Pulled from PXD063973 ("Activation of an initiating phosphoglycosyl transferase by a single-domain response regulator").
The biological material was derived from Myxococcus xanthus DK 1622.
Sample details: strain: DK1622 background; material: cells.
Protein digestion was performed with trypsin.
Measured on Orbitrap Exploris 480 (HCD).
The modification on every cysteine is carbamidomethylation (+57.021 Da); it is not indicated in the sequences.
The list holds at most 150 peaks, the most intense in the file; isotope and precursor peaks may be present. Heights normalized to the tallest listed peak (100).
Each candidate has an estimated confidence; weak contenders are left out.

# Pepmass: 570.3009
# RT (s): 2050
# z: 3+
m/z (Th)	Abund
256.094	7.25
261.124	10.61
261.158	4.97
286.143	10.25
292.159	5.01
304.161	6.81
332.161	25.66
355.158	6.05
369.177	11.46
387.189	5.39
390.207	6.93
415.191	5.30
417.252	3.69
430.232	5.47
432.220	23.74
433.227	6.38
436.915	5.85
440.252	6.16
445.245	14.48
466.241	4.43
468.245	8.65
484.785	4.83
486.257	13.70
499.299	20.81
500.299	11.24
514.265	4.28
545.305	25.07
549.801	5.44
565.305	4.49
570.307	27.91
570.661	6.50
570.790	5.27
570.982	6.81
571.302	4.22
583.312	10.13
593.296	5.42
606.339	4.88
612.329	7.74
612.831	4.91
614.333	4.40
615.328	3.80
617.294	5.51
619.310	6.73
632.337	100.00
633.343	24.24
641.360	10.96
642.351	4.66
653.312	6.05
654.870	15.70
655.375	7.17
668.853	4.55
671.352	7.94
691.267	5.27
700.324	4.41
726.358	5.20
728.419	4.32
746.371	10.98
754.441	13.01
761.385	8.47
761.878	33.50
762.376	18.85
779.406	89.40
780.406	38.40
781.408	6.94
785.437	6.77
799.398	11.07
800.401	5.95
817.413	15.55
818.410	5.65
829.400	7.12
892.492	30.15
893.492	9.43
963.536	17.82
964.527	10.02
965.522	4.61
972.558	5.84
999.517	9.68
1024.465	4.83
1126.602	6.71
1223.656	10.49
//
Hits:
1) LGDTVPYALFSIQER | 99%
Modifications: none; Formula: C78H121N19O24; Mass error: -1.4 ppm; Matched intensity: 65%; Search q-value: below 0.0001; Protein: Large ribosomal subunit assembly factor BipA (typA, Q1D6Z7); Organism: Myxococcus xanthus; Measured neutral mass: 1707.881 Da
Matched peaks: 304.161 [y2]; 432.220 [y3]; 545.305 [y4]; 632.337 [y5]; 779.406 [y6]; 390.207 [y6(2+)]; 892.492 [y7]; 963.536 [y8]; 1126.602 [y9]; 1223.656 [y10]; 612.329 [y10(2+)]; 286.143 [b3]; 387.189 [b4]; 486.257 [b5]; 583.312 [b6]; 746.371 [b7]; 817.413 [b8]; 415.191 [y3-NH3]; 614.333 [y5-H2O]; 761.385 [y6-H2O]; 369.177 [b4-H2O]; 468.245 [b5-H2O]; 565.305 [b6-H2O]; 799.398 [b8-H2O]; 570.307 [parent(3+)]; 261.124 [int(PY)]; 332.161 [int(PYA)]; 445.245 [int(PYAL)]; 433.227 [y3 iso1]; 612.831 [y10(2+) iso1]; 633.343 [y5 iso1]; 780.406 [y6 iso1]; 781.408 [y6 iso2]; 800.401 [b8-H2O iso1]; 818.410 [b8 iso1]; 893.492 [y7 iso1]
Another precursor seems to contribute: ILREEIFAPLVGLHVYPDAK [z=4] - 430.232 [y4]; 593.296 [y5]; 641.360 [b5]; 972.558 [b8]